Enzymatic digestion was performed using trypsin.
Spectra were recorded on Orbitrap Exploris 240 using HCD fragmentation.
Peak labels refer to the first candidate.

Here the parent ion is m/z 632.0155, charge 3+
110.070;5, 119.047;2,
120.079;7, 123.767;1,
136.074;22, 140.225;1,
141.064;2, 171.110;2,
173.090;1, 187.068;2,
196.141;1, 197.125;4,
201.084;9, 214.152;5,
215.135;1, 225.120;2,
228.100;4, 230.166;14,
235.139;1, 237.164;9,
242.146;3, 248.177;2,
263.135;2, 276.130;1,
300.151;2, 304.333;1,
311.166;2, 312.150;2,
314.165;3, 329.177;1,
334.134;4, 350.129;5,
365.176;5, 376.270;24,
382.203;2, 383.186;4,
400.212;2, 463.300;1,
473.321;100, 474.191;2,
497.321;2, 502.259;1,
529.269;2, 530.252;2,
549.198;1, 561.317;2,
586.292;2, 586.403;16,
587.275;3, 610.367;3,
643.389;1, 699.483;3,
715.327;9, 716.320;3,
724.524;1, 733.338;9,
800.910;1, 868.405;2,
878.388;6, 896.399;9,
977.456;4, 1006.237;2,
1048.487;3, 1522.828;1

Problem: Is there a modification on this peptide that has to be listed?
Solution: Yes, this peptide has a TMT 6/10/11-plex tag on K15.

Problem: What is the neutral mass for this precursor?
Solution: Mass (neutral) 1893.025 Da, computed as (m/z − 1.00728) × 3.

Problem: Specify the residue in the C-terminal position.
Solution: Lysine [K].

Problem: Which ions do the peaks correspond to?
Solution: 376.270 y1 +K[TMT6plex] | 473.321 y2 +P | 237.164 y2(2+) | 586.403 y3 +L | 699.483 y4 +I | 242.146 b2 +QL | 329.177 b3 +S | 400.212 b4 +A | 733.338 b7 +FGE | 896.399 b8 +Y | 225.120 b2-17 | 311.166 b3-18 | 312.150 b3-17 | 382.203 b4-18 | 383.186 b4-17 | 529.269 b5-18 | 530.252 b5-17 | 586.292 b6-18 | 587.275 b6-17 | 715.327 b7-18 | 878.388 b8-18 | 977.456 b9-18 | 1048.487 b10-18 | 214.152 a2 | 868.405 a8 | 171.110 int VA | 173.090 int AE-28 | 187.068 int GE | 201.084 int AE | 235.139 int YV-28 | 263.135 int YV | 276.130 int AFG | 300.151 int VAE | 314.165 int AEI | 334.134 int FGE | 350.129 int GEY | 120.079 imm(F) | 136.074 imm(Y) | 230.166 cleaved tag

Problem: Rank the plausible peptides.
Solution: QLSAFGEYVAEILPK[TMT6plex], 99%

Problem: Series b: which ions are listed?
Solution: b2, b3, b4, b7 and b8.

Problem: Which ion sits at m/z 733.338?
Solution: The ion observed at m/z 733.338 is b7. It represents the first 7 residues (QLSAFGE), charge 1+.